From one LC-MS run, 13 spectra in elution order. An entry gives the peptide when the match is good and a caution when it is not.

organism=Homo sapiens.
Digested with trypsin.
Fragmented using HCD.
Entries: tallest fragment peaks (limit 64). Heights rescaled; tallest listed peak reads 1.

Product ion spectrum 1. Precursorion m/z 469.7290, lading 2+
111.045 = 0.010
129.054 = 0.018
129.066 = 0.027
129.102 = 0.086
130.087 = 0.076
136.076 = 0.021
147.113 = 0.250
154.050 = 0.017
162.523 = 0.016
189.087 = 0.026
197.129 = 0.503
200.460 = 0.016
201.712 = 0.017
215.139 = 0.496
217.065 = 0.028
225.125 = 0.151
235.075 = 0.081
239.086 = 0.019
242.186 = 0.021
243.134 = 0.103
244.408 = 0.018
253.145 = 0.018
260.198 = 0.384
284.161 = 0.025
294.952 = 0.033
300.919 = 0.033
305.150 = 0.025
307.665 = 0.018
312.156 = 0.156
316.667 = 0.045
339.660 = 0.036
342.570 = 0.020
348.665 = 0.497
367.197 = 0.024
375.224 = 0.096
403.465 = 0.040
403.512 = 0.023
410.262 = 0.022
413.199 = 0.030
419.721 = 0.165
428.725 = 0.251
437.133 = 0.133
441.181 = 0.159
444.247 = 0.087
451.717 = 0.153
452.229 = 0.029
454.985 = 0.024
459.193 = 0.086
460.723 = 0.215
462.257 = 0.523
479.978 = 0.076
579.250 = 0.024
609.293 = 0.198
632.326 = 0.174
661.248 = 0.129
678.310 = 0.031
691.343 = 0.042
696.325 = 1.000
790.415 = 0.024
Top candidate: EISM(+15.99)SDLK 99%
Modified residues: oxidation on M4 | Matched intensity: 72% | Order not shown by the fragments: E1-I2
Identified fragments: 147.113: y(1), 260.198: y(2), 375.224: y(3), 462.257: y(4), 609.293: y(5), 305.150: y(5) 2+, 696.325: y(6), 348.665: y(6) 2+, 243.134: b(2), 129.102: y(1)-H2O, 130.087: y(1)-NH3, 242.186: y(2)-H2O, 444.247: y(4)-H2O, 632.326: y(6)-CH4SO, 678.310: y(6)-H2O, 316.667: y(6)-CH4SO 2+, 339.660: y(6)-H2O 2+, 225.125: b(2)-H2O, 312.156: b(3)-H2O, 459.193: b(4)-H2O, 661.248: b(6)-H2O, 215.139: a(2), 460.723: p-H2O 2+, 217.065: int(SM(+15.99)-H2O), 235.075: int(SM(+15.99)), 437.133: int(SM(+15.99)SD)

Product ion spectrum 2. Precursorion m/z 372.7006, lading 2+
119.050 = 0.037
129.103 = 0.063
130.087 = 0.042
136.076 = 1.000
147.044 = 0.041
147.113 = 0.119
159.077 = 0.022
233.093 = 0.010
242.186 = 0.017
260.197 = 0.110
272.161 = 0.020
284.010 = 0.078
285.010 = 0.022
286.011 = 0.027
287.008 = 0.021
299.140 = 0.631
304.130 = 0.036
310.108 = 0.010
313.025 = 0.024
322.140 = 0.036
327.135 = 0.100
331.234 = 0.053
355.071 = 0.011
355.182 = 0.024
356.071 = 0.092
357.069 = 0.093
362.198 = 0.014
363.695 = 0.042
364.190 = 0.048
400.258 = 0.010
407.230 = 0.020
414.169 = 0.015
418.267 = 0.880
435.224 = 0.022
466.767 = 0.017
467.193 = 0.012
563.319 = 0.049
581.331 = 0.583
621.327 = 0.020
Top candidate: YYSALK 99%
Modified residues: none | Matched intensity: 87% | Order not shown by the fragments: none
Identified fragments: 147.113: y(1), 260.197: y(2), 331.234: y(3), 418.267: y(4), 581.331: y(5), 327.135: b(2), 414.169: b(3), 129.103: y(1)-H2O, 130.087: y(1)-NH3, 242.186: y(2)-H2O, 400.258: y(4)-H2O, 563.319: y(5)-H2O, 467.193: b(4)-H2O, 299.140: a(2), 363.695: p-H2O 2+, 364.190: p-NH3 2+, 159.077: int(SA), 272.161: int(SAL), 304.130: int(YSA-H2O), 322.140: int(YSA), 435.224: int(YSAL), 136.076: imm. Y

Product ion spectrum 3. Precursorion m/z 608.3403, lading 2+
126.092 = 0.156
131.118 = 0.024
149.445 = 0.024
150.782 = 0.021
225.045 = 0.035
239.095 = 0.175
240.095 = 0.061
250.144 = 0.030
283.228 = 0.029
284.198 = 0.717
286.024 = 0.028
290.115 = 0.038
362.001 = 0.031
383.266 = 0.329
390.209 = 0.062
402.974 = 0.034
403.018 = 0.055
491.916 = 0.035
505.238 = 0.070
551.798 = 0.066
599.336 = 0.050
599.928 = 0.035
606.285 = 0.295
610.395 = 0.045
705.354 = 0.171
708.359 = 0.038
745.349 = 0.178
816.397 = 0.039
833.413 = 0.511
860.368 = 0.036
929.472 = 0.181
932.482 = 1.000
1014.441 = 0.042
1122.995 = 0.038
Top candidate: (+42.01)-LKVQVTDTNR 90% / LK(+42.01)VQVTDTNR 5%
Modified residues: acetylation on the N-terminus | Matched intensity: 69% | Order not shown by the fragments: L1-K2, T8-R10
Identified fragments (best match): 390.209: y(3), 505.238: y(4), 606.285: y(5), 705.354: y(6), 833.413: y(7), 932.482: y(8), 284.198: b(2), 383.266: b(3), 610.395: b(5), 599.336: p-H2O 2+

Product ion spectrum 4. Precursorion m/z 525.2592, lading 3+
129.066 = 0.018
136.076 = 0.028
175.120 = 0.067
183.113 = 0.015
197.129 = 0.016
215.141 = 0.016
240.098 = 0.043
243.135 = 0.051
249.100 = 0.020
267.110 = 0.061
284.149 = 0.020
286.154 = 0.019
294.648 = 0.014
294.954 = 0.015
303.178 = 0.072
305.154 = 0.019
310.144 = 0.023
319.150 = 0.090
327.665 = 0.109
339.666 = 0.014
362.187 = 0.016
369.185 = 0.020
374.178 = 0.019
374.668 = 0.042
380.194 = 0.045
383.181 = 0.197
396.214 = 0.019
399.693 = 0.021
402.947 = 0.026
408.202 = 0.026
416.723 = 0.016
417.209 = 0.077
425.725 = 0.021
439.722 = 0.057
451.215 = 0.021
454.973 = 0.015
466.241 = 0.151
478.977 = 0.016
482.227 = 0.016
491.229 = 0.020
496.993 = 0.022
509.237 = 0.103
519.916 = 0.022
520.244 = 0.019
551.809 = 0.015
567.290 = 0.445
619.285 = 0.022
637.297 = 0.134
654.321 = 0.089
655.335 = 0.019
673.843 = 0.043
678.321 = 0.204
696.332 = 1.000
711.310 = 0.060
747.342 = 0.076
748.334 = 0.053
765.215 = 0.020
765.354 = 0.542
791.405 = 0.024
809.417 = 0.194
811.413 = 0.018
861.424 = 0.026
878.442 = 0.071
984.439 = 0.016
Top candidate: EHIEQQIQ(+0.98)TYQR 99%
Modified residues: deamidation on Q8 | Matched intensity: 81% | Order not shown by the fragments: E1-H2
Identified fragments: 175.120: y(1), 303.178: y(2), 466.241: y(3), 567.290: y(4), 284.149: y(4) 2+, 696.332: y(5), 809.417: y(6), 267.110: b(2), 380.194: b(3), 509.237: b(4), 637.297: b(5), 319.150: b(5) 2+, 765.354: b(6), 383.181: b(6) 2+, 878.442: b(7), 439.722: b(7) 2+, 286.154: y(2)-NH3, 678.321: y(5)-H2O, 339.666: y(5)-H2O 2+, 791.405: y(6)-H2O, 249.100: b(2)-H2O, 362.187: b(3)-H2O, 491.229: b(4)-H2O, 619.285: b(5)-H2O, 310.144: b(5)-H2O 2+, 747.342: b(6)-H2O, 748.334: b(6)-NH3, 374.178: b(6)-H2O 2+, 374.668: b(6)-NH3 2+, 215.141: int(IE-CO), 243.135: int(IE), 136.076: imm. Y

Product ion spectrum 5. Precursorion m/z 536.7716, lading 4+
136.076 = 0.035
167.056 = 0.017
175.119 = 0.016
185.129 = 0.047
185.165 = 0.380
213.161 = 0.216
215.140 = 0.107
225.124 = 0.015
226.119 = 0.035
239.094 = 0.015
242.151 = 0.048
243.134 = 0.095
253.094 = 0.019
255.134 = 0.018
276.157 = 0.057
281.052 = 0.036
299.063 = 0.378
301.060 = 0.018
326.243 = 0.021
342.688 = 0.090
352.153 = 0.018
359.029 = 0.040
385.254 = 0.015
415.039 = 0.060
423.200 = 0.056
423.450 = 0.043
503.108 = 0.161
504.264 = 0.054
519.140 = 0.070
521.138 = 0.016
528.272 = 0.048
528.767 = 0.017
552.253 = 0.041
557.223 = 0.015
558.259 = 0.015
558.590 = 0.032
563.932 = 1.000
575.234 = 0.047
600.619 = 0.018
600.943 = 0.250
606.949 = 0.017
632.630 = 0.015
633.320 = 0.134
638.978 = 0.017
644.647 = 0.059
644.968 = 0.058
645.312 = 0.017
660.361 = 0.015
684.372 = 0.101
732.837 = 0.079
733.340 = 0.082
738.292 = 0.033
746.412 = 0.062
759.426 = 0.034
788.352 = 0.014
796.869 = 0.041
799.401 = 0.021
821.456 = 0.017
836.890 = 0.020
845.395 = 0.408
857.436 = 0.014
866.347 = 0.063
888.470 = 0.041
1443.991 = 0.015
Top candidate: LVLQ(+0.98)PQSNMHETVDGYRR 55% / LVLQPQSNMHETVDGYRR at M+1 35%
Identified fragments (best match): 175.119: y(1), 276.157: y(4) 2+, 732.837: y(12) 2+, 796.869: y(13) 2+, 845.395: y(14) 2+, 563.932: y(14) 3+, 606.949: y(15) 3+, 644.647: y(16) 3+, 213.161: b(2), 326.243: b(3), 788.352: y(13)-NH3 2+, 185.165: a(2), 215.140: int(LQ(+0.98)-CO), 226.119: int(PQ), 243.134: int(LQ(+0.98)), 136.076: imm. Y, 733.340: y(12) 2+ iso1

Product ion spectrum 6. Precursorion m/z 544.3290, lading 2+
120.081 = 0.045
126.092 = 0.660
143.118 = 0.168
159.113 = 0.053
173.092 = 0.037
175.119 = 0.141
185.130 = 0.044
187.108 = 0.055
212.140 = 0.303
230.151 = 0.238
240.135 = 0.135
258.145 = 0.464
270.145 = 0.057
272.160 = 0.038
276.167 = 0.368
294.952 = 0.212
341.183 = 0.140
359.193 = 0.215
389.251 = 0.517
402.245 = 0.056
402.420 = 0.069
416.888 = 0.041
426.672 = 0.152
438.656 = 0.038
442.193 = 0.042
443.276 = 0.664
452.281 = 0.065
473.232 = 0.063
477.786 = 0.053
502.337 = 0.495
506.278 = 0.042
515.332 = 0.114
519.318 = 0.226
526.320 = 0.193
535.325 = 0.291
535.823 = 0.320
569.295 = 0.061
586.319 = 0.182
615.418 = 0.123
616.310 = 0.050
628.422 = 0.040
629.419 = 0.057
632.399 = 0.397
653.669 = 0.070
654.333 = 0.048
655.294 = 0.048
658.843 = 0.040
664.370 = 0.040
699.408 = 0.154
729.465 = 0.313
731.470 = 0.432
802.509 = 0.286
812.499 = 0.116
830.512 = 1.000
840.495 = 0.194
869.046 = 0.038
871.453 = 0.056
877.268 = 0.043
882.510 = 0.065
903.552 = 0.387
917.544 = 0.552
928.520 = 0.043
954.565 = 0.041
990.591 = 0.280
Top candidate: (+42.01)-KSTNLLLTR 98%
Modified residues: acetylation on the N-terminus | Matched intensity: 51% | Order not shown by the fragments: none
Identified fragments: 175.119: y(1), 276.167: y(2), 389.251: y(3), 502.337: y(4), 615.418: y(5), 729.465: y(6), 830.512: y(7), 917.544: y(8), 258.145: b(2), 359.193: b(3), 473.232: b(4), 586.319: b(5), 699.408: b(6), 812.499: b(7), 240.135: b(2)-H2O, 341.183: b(3)-H2O, 569.295: b(5)-NH3, 143.118: a(1), 230.151: a(2), 535.325: p-H2O 2+, 535.823: p-H2O 2+ iso1

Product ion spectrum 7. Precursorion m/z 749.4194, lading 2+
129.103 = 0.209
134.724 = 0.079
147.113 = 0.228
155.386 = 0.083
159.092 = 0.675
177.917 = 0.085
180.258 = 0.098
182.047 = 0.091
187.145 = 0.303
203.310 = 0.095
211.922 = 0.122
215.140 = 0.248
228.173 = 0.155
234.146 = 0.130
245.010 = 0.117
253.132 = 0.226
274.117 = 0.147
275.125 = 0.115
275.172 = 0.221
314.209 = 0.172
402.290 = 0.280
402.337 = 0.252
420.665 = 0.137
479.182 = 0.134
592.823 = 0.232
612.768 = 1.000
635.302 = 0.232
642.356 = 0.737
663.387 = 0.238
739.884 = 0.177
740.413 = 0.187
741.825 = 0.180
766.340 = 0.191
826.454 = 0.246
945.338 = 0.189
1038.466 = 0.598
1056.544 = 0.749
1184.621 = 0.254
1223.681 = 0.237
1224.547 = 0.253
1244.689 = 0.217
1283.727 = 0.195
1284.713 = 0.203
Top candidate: TIVKETYGAFLQK 99%
Modified residues: none | Matched intensity: 37% | Order not shown by the fragments: T1-I2, E5-T6, G8-L11
Identified fragments: 147.113: y(1), 275.172: y(2), 663.387: y(6), 826.454: y(7), 1056.544: y(9), 592.823: y(10) 2+, 642.356: y(11) 2+, 215.140: b(2), 314.209: b(3), 1223.681: b(11), 129.103: y(1)-H2O, 187.145: a(2), 740.413: p-H2O 2+

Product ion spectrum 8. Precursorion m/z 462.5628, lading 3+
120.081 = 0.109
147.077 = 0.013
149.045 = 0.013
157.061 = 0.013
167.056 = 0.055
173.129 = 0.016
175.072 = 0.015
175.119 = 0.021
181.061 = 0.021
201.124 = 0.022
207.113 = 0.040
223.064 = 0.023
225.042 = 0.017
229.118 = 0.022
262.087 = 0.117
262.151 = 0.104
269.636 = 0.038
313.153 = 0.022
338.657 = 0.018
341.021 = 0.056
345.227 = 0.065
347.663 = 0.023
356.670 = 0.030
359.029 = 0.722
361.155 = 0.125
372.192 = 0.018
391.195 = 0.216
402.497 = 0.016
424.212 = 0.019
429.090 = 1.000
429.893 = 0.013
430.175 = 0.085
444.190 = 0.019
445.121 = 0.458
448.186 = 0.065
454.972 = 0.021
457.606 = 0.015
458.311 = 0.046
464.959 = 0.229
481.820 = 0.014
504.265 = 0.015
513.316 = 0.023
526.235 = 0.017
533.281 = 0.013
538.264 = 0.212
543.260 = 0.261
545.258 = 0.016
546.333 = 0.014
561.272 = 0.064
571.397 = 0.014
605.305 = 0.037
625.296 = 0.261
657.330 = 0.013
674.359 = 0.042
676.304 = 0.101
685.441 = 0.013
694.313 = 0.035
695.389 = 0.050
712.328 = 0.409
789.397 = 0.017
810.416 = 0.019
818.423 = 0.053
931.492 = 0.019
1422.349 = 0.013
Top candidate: NM(+15.99)VSILSSFESR 99%
Modified residues: oxidation on M2 | Matched intensity: 40% | Order not shown by the fragments: N1-M2
Identified fragments: 175.119: y(1), 262.151: y(2), 391.195: y(3), 538.264: y(4), 269.636: y(4) 2+, 625.296: y(5), 313.153: y(5) 2+, 712.328: y(6), 356.670: y(6) 2+, 262.087: b(2), 361.155: b(3), 448.186: b(4), 561.272: b(5), 674.359: b(6), 694.313: y(6)-H2O, 347.663: y(6)-H2O 2+, 504.265: y(9)-H2O 2+, 430.175: b(4)-H2O, 543.260: b(5)-H2O, 657.330: b(6)-NH3, 931.492: b(9)-CH4SO, 533.281: a(5), 120.081: imm. F

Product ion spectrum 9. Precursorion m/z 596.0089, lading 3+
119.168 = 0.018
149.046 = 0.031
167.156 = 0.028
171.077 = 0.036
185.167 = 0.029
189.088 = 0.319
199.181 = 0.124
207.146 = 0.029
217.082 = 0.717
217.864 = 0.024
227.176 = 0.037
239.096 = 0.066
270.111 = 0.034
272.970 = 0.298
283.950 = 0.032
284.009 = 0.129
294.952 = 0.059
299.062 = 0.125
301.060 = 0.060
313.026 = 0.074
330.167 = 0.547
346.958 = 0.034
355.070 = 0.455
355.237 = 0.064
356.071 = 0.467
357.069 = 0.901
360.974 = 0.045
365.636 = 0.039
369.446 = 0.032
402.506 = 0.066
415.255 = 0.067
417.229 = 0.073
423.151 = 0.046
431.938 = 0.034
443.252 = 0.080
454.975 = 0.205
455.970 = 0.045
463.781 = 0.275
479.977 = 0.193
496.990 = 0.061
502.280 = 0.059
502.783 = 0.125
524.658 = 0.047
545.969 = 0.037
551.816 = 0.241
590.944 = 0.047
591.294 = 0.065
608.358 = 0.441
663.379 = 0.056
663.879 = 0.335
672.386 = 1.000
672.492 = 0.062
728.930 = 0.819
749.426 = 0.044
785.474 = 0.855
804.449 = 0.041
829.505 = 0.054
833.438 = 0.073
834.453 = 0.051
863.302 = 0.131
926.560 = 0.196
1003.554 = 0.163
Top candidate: SELIQLVAVTQKTAER 90%
Modified residues: none | Matched intensity: 55% | Order not shown by the fragments: S1-E2, A8-V9, T10-R16
Identified fragments: 417.229: y(7) 2+, 1003.554: y(9), 502.280: y(9) 2+, 551.816: y(10) 2+, 608.358: y(11) 2+, 672.386: y(12) 2+, 728.930: y(13) 2+, 785.474: y(14) 2+, 217.082: b(2), 330.167: b(3), 443.252: b(4), 663.379: y(12)-H2O 2+, 663.879: y(12)-NH3 2+, 189.088: a(2), 415.255: a(4), 199.181: int(LI-CO), 227.176: int(LI), 355.237: int(LIQ)

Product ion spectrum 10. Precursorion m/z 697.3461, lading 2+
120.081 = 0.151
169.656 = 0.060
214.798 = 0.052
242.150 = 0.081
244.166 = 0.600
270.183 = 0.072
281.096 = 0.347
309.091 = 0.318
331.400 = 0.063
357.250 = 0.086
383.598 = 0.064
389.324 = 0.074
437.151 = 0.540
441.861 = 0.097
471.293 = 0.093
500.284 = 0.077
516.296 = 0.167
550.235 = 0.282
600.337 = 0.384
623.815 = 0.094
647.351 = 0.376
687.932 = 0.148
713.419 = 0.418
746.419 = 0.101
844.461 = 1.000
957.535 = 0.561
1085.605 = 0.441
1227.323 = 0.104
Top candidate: FC(+57.02)Q(+0.98)LMIENLPK 99%
Modified residues: carbamidomethylation on C2 and deamidation on Q3 | Matched intensity: 53% | Order not shown by the fragments: C2-Q3, P10-K11
Identified fragments: 244.166: y(2), 357.250: y(3), 471.293: y(4), 600.337: y(5), 713.419: y(6), 844.461: y(7), 623.815: y(10) 2+, 437.151: b(3), 550.235: b(4), 120.081: imm. F

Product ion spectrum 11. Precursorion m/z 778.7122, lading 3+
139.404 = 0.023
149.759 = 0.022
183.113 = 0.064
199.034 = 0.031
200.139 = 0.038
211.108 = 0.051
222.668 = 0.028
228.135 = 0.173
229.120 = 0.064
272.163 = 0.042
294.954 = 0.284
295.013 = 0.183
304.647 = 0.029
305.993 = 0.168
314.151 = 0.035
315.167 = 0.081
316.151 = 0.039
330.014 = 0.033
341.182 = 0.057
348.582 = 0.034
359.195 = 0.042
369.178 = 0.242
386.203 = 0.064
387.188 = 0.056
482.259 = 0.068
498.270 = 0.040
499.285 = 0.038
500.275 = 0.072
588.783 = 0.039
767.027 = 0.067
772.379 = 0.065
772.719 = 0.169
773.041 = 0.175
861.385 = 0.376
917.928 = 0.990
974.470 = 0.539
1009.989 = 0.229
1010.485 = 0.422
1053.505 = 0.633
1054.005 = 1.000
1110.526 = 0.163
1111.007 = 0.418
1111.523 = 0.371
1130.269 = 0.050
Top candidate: LNSAIIYDRDFSYNYFGFK at M+1 65% / LN(+0.98)SAIIYDRDFSYNYFGFK 25%
Identified fragments (best match): 498.270: y(4), 861.385: y(13) 2+, 917.928: y(14) 2+, 974.470: y(15) 2+, 1009.989: y(16) 2+, 1053.505: y(17) 2+, 1110.526: y(18) 2+, 228.135: b(2), 315.167: b(3), 386.203: b(4), 499.285: b(5), 211.108: b(2)-NH3, 369.178: b(4)-NH3, 482.259: b(5)-NH3, 200.139: a(2), 772.379: p-H2O 3+, 272.163: int(SAI), 772.719: p-H2O 3+ iso1, 1010.485: y(16) 2+ iso1, 1054.005: y(17) 2+ iso1

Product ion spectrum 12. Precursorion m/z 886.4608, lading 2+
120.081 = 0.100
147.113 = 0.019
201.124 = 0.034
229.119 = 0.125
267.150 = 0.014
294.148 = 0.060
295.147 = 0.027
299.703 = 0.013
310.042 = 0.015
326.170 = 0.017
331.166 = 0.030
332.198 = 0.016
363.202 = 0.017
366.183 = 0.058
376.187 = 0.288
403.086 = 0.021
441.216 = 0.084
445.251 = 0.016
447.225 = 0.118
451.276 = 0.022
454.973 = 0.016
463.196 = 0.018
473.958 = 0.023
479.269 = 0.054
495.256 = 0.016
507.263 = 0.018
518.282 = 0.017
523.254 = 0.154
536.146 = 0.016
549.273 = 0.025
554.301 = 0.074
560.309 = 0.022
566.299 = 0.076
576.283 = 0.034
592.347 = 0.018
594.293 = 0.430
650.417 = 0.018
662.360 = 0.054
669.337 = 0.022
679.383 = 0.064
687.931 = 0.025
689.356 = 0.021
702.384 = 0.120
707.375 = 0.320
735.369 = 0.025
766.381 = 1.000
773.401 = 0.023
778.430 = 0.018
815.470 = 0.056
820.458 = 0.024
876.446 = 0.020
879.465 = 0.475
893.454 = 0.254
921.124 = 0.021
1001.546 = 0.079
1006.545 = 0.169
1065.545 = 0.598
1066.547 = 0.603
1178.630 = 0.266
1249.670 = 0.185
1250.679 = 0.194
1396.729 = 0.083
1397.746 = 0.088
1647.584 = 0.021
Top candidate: DLFFALWIPDLFM(+15.99)K 99%
Modified residues: oxidation on M13 | Matched intensity: 88% | Order not shown by the fragments: D1-L2, P9-D10
Identified fragments: 147.113: y(1), 294.148: y(2), 441.216: y(3), 554.301: y(4), 766.381: y(6), 879.465: y(7), 1065.545: y(8), 1178.630: y(9), 1249.670: y(10), 1396.729: y(11), 229.119: b(2), 376.187: b(3), 523.254: b(4), 594.293: b(5), 707.375: b(6), 893.454: b(7), 1006.545: b(8), 702.384: y(6)-CH4SO, 815.470: y(7)-CH4SO, 1001.546: y(8)-CH4SO, 576.283: b(5)-H2O, 201.124: a(2), 566.299: a(5), 679.383: a(6), 267.150: int(FF-CO), 295.147: int(FF), 326.170: int(IPD), 332.198: int(FAL), 366.183: int(FFA), 479.269: int(LFFA), 120.081: imm. F, 1066.547: y(8) iso1, 1250.679: y(10) iso1

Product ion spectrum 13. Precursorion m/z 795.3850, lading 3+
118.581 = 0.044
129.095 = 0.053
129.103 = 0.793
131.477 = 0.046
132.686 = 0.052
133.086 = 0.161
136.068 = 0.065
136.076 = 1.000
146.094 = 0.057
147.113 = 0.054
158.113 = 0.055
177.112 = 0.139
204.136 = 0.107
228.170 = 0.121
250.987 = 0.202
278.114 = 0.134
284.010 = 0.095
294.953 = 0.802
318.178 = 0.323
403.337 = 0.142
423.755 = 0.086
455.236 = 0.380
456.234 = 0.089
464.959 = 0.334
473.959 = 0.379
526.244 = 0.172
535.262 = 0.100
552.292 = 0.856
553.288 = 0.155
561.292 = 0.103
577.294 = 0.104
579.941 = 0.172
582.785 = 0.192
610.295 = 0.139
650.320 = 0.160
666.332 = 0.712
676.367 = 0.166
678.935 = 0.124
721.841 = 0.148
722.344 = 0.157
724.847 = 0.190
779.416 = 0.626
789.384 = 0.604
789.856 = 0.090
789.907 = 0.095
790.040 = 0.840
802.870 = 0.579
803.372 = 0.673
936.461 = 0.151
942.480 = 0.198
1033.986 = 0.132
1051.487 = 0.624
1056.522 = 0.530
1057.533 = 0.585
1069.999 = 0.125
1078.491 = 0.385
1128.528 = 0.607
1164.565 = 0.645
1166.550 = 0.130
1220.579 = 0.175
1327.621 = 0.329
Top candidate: KVFSDVMEDLYNYINPHNGK at M+1 90%
Modified residues: none | Matched intensity: 65% | Order not shown by the fragments: K1-V2, F3-D5, M7-E8
Identified fragments: 147.113: y(1), 204.136: y(2), 318.178: y(3), 455.236: y(4), 552.292: y(5), 666.332: y(6), 779.416: y(7), 942.480: y(8), 1056.522: y(9), 610.295: y(10) 2+, 1078.491: y(18) 2+, 228.170: b(2), 577.294: b(5), 676.367: b(6), 936.461: b(8), 1051.487: b(9), 526.244: b(9) 2+, 1164.565: b(10), 582.785: b(10) 2+, 1327.621: b(11), 802.870: b(13) 2+, 129.103: y(1)-H2O, 535.262: y(5)-NH3, 789.384: p-NH3 3+, 278.114: int(YN), 136.076: imm. Y, 803.372: b(13) 2+ iso1, 1057.533: y(9) iso1